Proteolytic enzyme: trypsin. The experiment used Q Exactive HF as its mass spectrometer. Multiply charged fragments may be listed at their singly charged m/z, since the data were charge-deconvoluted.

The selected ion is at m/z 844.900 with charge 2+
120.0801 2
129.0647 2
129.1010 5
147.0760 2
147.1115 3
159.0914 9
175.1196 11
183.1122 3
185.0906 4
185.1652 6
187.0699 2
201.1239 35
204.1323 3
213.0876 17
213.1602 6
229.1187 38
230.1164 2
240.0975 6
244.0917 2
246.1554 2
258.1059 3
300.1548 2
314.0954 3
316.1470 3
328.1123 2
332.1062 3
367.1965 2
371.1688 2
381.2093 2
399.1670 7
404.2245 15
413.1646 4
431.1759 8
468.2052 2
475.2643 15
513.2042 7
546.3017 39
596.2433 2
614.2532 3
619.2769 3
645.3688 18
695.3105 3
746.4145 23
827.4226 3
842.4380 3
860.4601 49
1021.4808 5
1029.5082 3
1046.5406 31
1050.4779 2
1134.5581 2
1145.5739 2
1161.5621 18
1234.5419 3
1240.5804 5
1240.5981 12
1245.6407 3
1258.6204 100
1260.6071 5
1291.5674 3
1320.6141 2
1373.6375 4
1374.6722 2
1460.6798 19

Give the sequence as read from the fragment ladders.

The precursor sits at m/z 844.900 with charge 2+, so the neutral mass is 1687.785 Da.

Stepping through the y ions from the C-terminus, beginning from water plus a proton (19.018):
y1 175.1196: +156.1018 = R
y2 246.1554: +71.0358 = A
y4 404.2245: +158.0691 = a gap that may be A + S, or G + T (this step gives no order)
y5 475.2643: +71.0398 = A
y6 546.3017: +71.0374 = A
y7 645.3688: +99.0671 = V
y8 746.4145: +101.0457 = T
y9 860.4601: +114.0456 = N
y10 1046.5406: +186.0805 = W
y11 1161.5621: +115.0215 = D
y12 1258.6204: +97.0583 = P
y13 1373.6375: +115.0171 = D
y14 1460.6798: +87.0423 = S
Beyond the last y ion, up to the whole peptide (MH+): 228.11 = a gap that may be D + L/I, or E + V, or M + P (this step gives no order)

The b ladder begins at 1.007 (a proton) and is read from the N-terminus:
b2 229.1187: +228.1114 = a gap that may be D + L/I, or E + V, or M + P (this step gives no order)
b3 316.1470: +87.0283 = S
b4 431.1759: +115.0289 = D

Sequence with mass gaps: [gap 228.1114]SDPDWNTVAA[gap 158.0691]AR.

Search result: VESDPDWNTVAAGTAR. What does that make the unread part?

The gap of 228.1114 is VE, calculated 228.111.
The gap of 158.0691 is GT, calculated 158.069.
Peptide mass: 1687.780 Da (calculated).

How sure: high
Annotated peaks: int AG (129.0647), imm. W (159.0914), y1 (175.1196), int DP-CO (185.0906), a2 (201.1239), int DP (213.0876), b2 (229.1187), y2 (246.1554), b3 (316.1470), int DPD (328.1123), int PDW (399.1670), y4 (404.2245), b4-H2O (413.1646), b4 (431.1759), y5 (475.2643), y6 (546.3017), y7 (645.3688), y8 (746.4145), y9-H2O (842.4380), y9 (860.4601), y10-NH3 (1029.5082), y10 (1046.5406), y11 (1161.5621), y12-H2O (1240.5981), y12 (1258.6204), y13 (1373.6375), y14 (1460.6798)